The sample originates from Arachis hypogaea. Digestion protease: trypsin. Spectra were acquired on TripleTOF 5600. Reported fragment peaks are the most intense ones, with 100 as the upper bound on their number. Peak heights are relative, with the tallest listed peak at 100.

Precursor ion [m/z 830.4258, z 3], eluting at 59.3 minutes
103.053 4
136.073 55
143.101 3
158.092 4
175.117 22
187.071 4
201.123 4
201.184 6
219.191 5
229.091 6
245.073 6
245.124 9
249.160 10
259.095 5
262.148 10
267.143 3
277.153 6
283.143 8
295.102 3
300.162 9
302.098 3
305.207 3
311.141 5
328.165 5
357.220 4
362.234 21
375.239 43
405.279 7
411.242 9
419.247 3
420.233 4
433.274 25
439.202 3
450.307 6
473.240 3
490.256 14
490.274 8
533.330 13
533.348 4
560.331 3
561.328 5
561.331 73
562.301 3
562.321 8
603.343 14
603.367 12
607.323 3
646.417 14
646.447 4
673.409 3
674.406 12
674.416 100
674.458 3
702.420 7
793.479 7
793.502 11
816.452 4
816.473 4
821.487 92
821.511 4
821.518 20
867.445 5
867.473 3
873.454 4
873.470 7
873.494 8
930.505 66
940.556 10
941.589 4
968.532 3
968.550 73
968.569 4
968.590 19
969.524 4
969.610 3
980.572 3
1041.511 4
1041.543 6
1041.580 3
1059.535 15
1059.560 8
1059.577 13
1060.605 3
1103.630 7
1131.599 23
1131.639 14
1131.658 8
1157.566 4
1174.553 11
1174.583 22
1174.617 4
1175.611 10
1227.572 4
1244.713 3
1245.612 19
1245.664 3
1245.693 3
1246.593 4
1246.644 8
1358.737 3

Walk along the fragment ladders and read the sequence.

The precursor at m/z 830.4258, charge 3+, has a neutral mass of 2488.256 Da.

y series, reading in from the C-terminus, initial value water plus a proton (19.018):
y1 175.117: +156.099 = R
y2 262.148: +87.031 = S
y3 375.239: +113.091 = L/I
y4 490.256: +115.017 = D
y5 603.343: +113.087 = L/I
y6 702.420: +99.077 = V
y7 816.452: +114.032 = N
y8 873.470: +57.018 = G
y9 930.505: +57.035 = G
y10 1059.535: +129.030 = E
y ion 1245.612: +186.077 = a gap that could be W, or A + D, or E + G
The last y ion falls 1243.65 short of MH+, which corresponds to a gap that this step does not resolve

We read the b series from the N-terminus, starting from a proton (1.007):
b1 362.234: +361.227 = G with the terminal +304.21
b2 433.274: +71.040 = A
b3 561.331: +128.057 = Q
b4 674.416: +113.085 = L/I
b5 821.487: +147.071 = F
b6 968.550: +147.063 = F
b7 1131.599: +163.049 = Y

b 1131.599 plus y 1245.612 differs from the neutral mass plus two protons by 113.06 = L/I

Partial sequence: (+304.21)-GAQLFFYL{186.077}EGGNVLDLSR. Read L as L or I.

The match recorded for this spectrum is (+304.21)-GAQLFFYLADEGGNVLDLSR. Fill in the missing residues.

186.077 Da is AD, whose residues add up to 186.064.
The peptide's calculated mass is 2488.290 Da.

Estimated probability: 0.99
Matched peaks:
imm(Y): 136.073
y1-NH3: 158.092
y1: 175.117
AD internal: 187.071
LS internal: 201.123
GGN internal: 229.091
y2-NH3: 245.124
YL-CO internal: 249.160
y2: 262.148
YL internal: 277.153
FY-CO internal: 283.143
DEG internal: 302.098
FY internal: 311.141
y3-H2O: 357.220
b1: 362.234
y3: 375.239
a2: 405.279
b2: 433.274
y4-NH3: 473.240
y4: 490.256
a3: 533.330
b3: 561.331
y5: 603.343
a4: 646.417
b4: 674.416
y6: 702.420
y7: 816.452
b5: 821.487
y8: 873.470
y9: 930.505
a6: 940.556
b6: 968.550
y10-H2O: 1041.543
y10: 1059.535
b7: 1131.599
y11-NH3: 1157.566
y11: 1174.583
y12-H2O: 1227.572
b8: 1244.713
y12: 1245.612